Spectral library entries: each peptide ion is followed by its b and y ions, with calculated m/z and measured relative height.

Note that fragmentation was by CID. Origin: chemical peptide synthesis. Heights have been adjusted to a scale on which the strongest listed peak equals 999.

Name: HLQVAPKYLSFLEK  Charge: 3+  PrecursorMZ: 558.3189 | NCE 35
549.314/999 (b5)
768.445/709 (y13++)
899.487/679 (y7)
711.903/549 (y12++)
736.424/549 (y6)
623.340/480 (y5)
251.150/300 (b2)
478.277/300 (b4)
774.462/200 (b7)
763.922/140 (b13++)
1124.635/140 (y9)
379.209/110 (b3)
450.247/110 (y7++)
469.266/100 (b8++)
536.308/100 (y4)
389.239/80 (y3)
525.808/80 (b9++)
598.340/80 (y10++)
647.874/80 (y11++)
699.401/80 (b12++)
514.295/70 (y8++)
276.155/60 (y2)
646.367/60 (b6)
1027.582/50 (y8)
562.821/40 (y9++)
275.161/30 (b5++)
642.859/30 (b11++)
387.735/20 (b7++)
1050.609/20 (b9)
1195.672/20 (y10)
323.687/10 (b6++)
569.324/10 (b10++)
1294.741/10 (y11)

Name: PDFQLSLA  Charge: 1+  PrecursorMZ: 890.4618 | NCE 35
801.414/999 (b7)
601.298/610 (b5)
688.330/508 (b6)
488.214/322 (b4)
360.155/68 (b3)
531.314/34 (y5)
678.382/34 (y6)

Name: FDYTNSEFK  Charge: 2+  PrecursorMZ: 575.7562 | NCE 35
888.410/999 (y7)
725.346/400 (y6)
263.103/340 (b2)
624.299/240 (y5)
444.709/120 (y7++)
1003.437/110 (y8)
294.181/100 (y2)
426.166/100 (b3)
510.256/100 (y4)
1004.400/90 (b8)
527.214/70 (b4)
857.331/40 (b7)
423.224/30 (y3)
641.257/30 (b5)

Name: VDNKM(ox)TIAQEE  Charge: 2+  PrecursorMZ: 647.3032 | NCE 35
818.408/999 (b7)
573.777/888 (b10++)
476.199/592 (y4)
889.445/592 (b8)
1017.503/592 (b9)
405.162/222 (y3)
509.255/185 (b9++)
540.255/185 (y9++)
589.283/185 (y5)
597.769/148 (y10++)
604.276/148 (b5)
277.103/111 (y2)
329.146/111 (b3)
690.330/111 (y6)
705.324/111 (b6)
837.366/111 (y7)
457.241/74 (b4)
1079.504/74 (y9)
1146.546/37 (b10)

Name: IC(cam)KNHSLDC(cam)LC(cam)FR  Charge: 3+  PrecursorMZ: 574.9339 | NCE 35
725.340/999 (y11++)
805.355/853 (y12++)
755.333/626 (y5)
484.735/533 (b8++)
870.360/480 (y6)
482.218/453 (y3)
595.302/306 (y4)
274.122/213 (b2)
661.292/213 (y10++)
653.319/160 (b5)
983.444/160 (y7)
621.292/146 (b10++)
427.221/133 (b7++)
370.679/120 (b6++)
492.225/107 (y7++)
740.351/107 (b6)
1070.476/107 (y8)
322.187/80 (y2)
604.271/80 (y9++)
701.307/80 (b11++)
327.163/67 (b5++)
774.841/67 (b12++)
968.462/67 (b8)
378.170/53 (y5++)
516.260/53 (b4)
535.742/53 (y8++)
853.435/53 (b7)
175.119/40 (y1)
298.155/40 (y4++)
435.683/40 (y6++)
258.634/27 (b4++)
402.217/27 (b3)
1207.535/27 (y9)

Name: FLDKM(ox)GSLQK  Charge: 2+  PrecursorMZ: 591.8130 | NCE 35
461.737/999 (y8++)
922.466/922 (y8)
679.344/692 (y6)
518.279/615 (y9++)
404.223/461 (y7++)
532.309/461 (y5)
1036.513/461 (b9)
261.160/307 (b2)
376.187/307 (b3)
807.439/307 (y7)
908.455/230 (b8)
504.282/154 (b4)
651.317/154 (b5)
795.371/154 (b7)
275.171/77 (y2)
388.255/77 (y3)
398.189/77 (b7++)
475.287/77 (y4)

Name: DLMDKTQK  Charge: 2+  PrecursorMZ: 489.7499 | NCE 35
432.236/999 (y7++)
750.381/629 (y6)
376.219/599 (y3)
619.341/410 (y5)
475.186/250 (b4)
504.314/230 (y4)
832.387/190 (b7)
229.118/180 (b2)
704.328/90 (b6)
360.159/80 (b3)
603.281/80 (b5)
147.113/50 (y1)
416.697/40 (b7++)
275.171/30 (y2)
310.174/20 (y5++)

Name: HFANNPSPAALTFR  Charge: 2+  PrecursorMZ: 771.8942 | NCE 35
959.531/999 (y9)
1258.654/709 (y12)
584.258/330 (b5)
285.135/220 (b2)
1187.617/220 (y11)
1073.574/180 (y10)
703.365/130 (y13++)
423.235/70 (y3)
536.319/70 (y4)
862.478/70 (y8)
470.215/60 (b4)
1120.553/60 (b11)
1405.722/60 (y13)
607.356/50 (y5)
775.446/50 (y7)
537.291/40 (y10++)
1007.469/40 (b10)
322.187/30 (y2)
356.172/30 (b3)
388.227/20 (y7++)
480.269/20 (y9++)
678.393/20 (y6)
681.310/20 (b6)
936.432/20 (b9)
1221.601/20 (b12)
1368.670/20 (b13)
594.312/10 (y11++)
684.838/10 (b13++)

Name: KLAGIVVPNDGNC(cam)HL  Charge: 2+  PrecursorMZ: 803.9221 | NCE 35
738.375/999 (b14++)
681.466/440 (b7)
926.378/190 (y8)
600.256/60 (y5)
739.875/50 (y14++)
1007.588/50 (b10)
1025.447/50 (y9)
1124.515/50 (y10)
483.329/40 (b5)
582.397/40 (b6)
589.830/30 (b12++)
683.333/30 (y13++)
370.245/20 (b4)
1365.658/20 (y13)
242.186/10 (b2)
341.237/10 (b7++)
1237.599/10 (y11)
1294.621/10 (y12)
1338.683/10 (b13)

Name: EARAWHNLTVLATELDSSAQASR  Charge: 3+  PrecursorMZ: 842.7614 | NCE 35
821.375/999 (y8)
796.913/918 (b14++)
910.968/675 (b16++)
1097.548/594 (b20++)
1133.067/567 (b21++)
646.349/540 (b11++)
954.484/513 (b17++)
681.867/486 (b12++)
706.348/486 (y7)
732.391/405 (b13++)
934.459/405 (y9)
1033.519/378 (b19++)
998.000/351 (b18++)
1176.583/297 (b22++)
532.284/270 (y5)
589.807/270 (b10++)
1063.501/270 (y10)
1164.549/270 (y11)
619.316/243 (y6)
724.373/216 (y14++)
831.439/216 (y16++)
461.247/162 (y4)
489.749/162 (b8++)
853.455/162 (b15++)
1235.586/162 (y12)
333.188/135 (y3)
751.363/135 (b6)
956.990/135 (y18++)
1050.029/135 (y19++)
433.207/108 (b7++)
540.273/108 (b9++)
978.490/108 (b8)
1085.548/108 (y20++)
1178.607/108 (b10)
614.305/81 (b5)
674.839/81 (y13++)
865.406/81 (b7)
1079.538/81 (b9)
1348.670/81 (y13)
262.151/54 (y2)
376.185/54 (b6++)
428.225/54 (b4)
582.778/54 (y11++)
618.297/54 (y12++)
888.460/54 (y17++)
1163.599/54 (y21++)
1291.691/54 (b11)
310.162/27 (y6++)
357.188/27 (b3)
1199.117/27 (y22++)
1362.728/27 (b12)
1548.786/27 (y15)

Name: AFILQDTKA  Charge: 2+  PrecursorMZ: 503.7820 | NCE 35
459.258/999 (b8++)
788.451/959 (y7)
675.367/932 (y6)
789.414/797 (b7)
573.340/621 (b5)
332.197/607 (b3)
562.283/526 (y5)
445.281/513 (b4)
219.113/500 (b2)
434.225/230 (y4)
468.263/162 (y8++)
688.366/162 (b6)
319.198/135 (y3)
218.150/108 (y2)
917.509/108 (b8)
338.187/40 (y6++)
281.645/27 (y5++)

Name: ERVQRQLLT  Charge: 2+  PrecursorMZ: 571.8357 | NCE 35
507.314/999 (y8++)
512.307/430 (b8++)
455.764/240 (b7++)
513.278/220 (b4)
857.520/130 (y7)
335.193/100 (b5++)
399.222/100 (b6++)
286.151/60 (b2)
669.379/50 (b5)
385.219/40 (b3)
630.393/40 (y5)
758.452/40 (y6)
233.150/20 (y2)
474.292/20 (y4)